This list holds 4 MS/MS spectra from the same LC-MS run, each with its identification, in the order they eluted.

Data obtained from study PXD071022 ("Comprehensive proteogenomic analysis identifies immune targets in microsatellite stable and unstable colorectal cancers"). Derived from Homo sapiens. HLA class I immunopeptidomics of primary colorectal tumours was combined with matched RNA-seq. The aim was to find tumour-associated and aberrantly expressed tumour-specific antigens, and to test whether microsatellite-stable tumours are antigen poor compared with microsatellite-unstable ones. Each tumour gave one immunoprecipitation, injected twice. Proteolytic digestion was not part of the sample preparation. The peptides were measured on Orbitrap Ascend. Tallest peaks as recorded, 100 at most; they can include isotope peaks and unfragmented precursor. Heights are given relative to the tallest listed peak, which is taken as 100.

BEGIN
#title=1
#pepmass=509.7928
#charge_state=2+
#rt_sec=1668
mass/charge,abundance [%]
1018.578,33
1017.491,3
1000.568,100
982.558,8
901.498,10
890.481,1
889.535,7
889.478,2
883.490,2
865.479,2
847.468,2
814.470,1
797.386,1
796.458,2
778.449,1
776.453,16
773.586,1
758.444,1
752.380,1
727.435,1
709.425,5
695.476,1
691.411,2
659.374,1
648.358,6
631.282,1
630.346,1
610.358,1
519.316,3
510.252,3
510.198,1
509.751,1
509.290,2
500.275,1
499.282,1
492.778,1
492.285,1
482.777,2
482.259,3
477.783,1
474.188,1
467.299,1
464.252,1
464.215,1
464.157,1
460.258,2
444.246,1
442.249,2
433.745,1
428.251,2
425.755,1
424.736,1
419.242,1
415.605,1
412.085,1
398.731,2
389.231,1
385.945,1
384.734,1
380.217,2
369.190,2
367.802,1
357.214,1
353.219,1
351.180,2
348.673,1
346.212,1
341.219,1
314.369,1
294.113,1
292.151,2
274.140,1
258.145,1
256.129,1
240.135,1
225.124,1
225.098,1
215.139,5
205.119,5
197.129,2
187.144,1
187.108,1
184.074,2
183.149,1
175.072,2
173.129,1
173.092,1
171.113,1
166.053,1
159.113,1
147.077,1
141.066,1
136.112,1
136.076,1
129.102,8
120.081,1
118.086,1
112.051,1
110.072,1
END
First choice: ELKEKVSSV (99%)
Annotation: 1018.578 (precursor), 776.453 (y7), 901.498 (b8), 889.535 (y8), 648.358 (y6), 215.139 (a2), 205.119 (y2), 709.425 (b6-H2O), 519.316 (y5), 482.259 (b4-H2O), 883.490 (b8-H2O), 442.249 (b8-H2O(2+)), 398.731 (b7-H2O(2+)), 796.458 (b7-H2O), 292.151 (y3), 380.217 (y7-NH3(2+)), 357.214 (internal EKV), 610.358 (b5-H2O), 814.470 (b7), 727.435 (b6), 630.346 (y6-H2O), 758.444 (y7-H2O), 118.086 (y1), 274.140 (y3-H2O), 187.108 (y2-H2O), 444.246 (internal EKVS), 500.275 (b4), 353.219 (b3-H2O), 225.124 (b2-H2O)

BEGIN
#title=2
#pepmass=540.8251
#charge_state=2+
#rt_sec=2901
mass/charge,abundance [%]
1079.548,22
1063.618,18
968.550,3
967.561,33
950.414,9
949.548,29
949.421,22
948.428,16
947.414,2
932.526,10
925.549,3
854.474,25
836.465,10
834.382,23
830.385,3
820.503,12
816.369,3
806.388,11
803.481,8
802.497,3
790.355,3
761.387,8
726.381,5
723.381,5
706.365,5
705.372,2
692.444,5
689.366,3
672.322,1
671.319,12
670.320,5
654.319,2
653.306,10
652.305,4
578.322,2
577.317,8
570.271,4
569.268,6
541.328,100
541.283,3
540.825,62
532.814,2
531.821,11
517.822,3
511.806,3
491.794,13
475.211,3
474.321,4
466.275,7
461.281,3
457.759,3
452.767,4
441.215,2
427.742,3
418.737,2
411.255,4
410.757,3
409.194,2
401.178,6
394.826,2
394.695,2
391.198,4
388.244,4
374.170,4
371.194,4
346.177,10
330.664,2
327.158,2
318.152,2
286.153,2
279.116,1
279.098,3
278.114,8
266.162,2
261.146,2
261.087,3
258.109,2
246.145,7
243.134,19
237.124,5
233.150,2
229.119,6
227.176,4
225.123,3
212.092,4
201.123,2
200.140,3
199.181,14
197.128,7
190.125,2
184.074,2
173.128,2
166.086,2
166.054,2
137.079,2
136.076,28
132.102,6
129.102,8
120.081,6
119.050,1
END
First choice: ILKHSLQEI (99%)
Annotation: 540.825 (precursor(2+)), 967.561 (y8), 949.548 (b8), 854.474 (y7), 243.134 (y2-H2O), 199.181 (a2), 820.503 (b7), 531.821 (precursor-H2O(2+)), 932.526 (b8-NH3), 836.465 (y7-H2O), 803.481 (b7-NH3), 466.275 (b8-H2O(2+)), 132.102 (y1), 692.444 (b6), 726.381 (y6), 474.321 (b4-H2O), 371.194 (y3-H2O), 227.176 (b2), 427.742 (y7(2+)), 410.757 (b7(2+)), 802.497 (b7-H2O), 418.737 (y7-H2O(2+)), 261.146 (y2)

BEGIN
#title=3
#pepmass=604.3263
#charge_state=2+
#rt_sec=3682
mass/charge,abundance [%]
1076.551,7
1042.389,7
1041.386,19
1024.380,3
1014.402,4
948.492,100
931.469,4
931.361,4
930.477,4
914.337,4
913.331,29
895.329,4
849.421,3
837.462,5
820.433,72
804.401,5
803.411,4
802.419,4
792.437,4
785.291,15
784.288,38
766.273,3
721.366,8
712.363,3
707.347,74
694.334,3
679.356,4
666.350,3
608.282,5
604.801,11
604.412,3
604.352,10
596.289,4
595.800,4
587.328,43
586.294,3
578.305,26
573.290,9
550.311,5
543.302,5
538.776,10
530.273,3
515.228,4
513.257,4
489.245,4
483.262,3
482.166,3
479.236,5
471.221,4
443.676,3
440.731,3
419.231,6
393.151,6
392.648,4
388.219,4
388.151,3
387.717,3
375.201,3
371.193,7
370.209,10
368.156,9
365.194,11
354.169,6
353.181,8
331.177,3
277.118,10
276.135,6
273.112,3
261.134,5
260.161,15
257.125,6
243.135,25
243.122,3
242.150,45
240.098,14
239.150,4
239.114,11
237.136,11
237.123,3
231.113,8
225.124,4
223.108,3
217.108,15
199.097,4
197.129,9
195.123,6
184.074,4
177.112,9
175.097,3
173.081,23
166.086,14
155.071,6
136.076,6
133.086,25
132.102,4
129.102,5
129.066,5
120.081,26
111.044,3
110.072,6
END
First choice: VHQGGVELQQL (99%)
Annotation: 948.492 (b9), 707.347 (b7), 820.433 (b8), 242.150 (y2-H2O), 578.305 (b6), 243.135 (y2-NH3), 260.161 (y2), 237.136 (b2), 365.194 (b3), 370.209 (y3-H2O), 538.776 (b10(2+)), 371.193 (y3-NH3), 1076.551 (b10), 257.125 (internal QQ), 110.072 (imm. H), 479.236 (b5), 550.311 (a6), 679.356 (a7), 792.437 (a8), 132.102 (y1), 802.419 (b8-H2O), 931.469 (b9-NH3), 388.219 (y3), 803.411 (b8-NH3), 930.477 (b9-H2O)

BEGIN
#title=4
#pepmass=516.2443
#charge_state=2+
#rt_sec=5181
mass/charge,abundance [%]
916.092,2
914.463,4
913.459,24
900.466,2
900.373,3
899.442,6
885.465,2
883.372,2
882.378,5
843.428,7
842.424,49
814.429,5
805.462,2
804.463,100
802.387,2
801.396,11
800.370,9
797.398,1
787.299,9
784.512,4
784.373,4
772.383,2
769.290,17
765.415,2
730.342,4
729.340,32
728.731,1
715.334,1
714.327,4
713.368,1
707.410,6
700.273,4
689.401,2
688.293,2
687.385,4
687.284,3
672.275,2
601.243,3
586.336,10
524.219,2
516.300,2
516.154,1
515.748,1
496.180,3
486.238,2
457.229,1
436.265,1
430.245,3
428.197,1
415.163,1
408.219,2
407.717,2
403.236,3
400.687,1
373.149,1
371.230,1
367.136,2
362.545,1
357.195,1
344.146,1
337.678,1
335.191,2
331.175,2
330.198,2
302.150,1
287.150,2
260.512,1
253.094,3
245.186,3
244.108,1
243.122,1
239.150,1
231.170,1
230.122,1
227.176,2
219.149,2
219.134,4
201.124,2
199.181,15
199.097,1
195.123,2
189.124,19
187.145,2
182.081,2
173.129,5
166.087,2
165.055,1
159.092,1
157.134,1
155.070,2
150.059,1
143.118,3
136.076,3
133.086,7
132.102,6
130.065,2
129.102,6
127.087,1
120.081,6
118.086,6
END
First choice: DHNEGFSLI (90%)
Annotation: 769.290 (b7-H2O), 787.299 (b7), 132.102 (y1), 120.081 (imm. F), 882.378 (b8-H2O), 700.273 (b6), 245.186 (y2), 496.180 (b4), 253.094 (b2), 227.176 (y2-H2O), 672.275 (a6), 367.136 (b3)